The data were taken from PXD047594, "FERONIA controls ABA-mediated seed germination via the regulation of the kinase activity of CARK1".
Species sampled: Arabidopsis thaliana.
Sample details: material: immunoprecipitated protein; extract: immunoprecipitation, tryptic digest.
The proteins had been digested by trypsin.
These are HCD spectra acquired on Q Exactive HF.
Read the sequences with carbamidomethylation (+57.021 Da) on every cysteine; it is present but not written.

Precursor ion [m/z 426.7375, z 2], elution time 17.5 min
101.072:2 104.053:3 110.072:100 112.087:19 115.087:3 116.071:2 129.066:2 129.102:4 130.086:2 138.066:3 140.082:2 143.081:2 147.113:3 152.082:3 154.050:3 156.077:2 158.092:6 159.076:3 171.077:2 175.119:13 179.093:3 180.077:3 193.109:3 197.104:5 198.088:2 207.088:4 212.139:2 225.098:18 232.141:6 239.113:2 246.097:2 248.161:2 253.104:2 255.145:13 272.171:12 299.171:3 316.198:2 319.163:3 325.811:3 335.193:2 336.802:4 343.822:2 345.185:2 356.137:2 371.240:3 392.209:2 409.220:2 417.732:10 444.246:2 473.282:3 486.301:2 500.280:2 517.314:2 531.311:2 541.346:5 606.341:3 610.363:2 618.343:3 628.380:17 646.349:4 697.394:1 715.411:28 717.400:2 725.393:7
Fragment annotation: 110.07 is imm. H, 112.09 is imm. R-NH3, 158.09 is y1-NH3, 175.12 is y1, 197.10 is a2, 207.09 is b2-H2O, 225.10 is b2, 255.15 is y2-NH3, 272.17 is y2, 417.73 is p-H2O(2+), 444.25 is internal-SDLK, 610.36 is y5-H2O, 628.38 is y5, 697.39 is y6-H2O, 715.41 is y6
Assignment: HSDLKPR
How sure: 0.60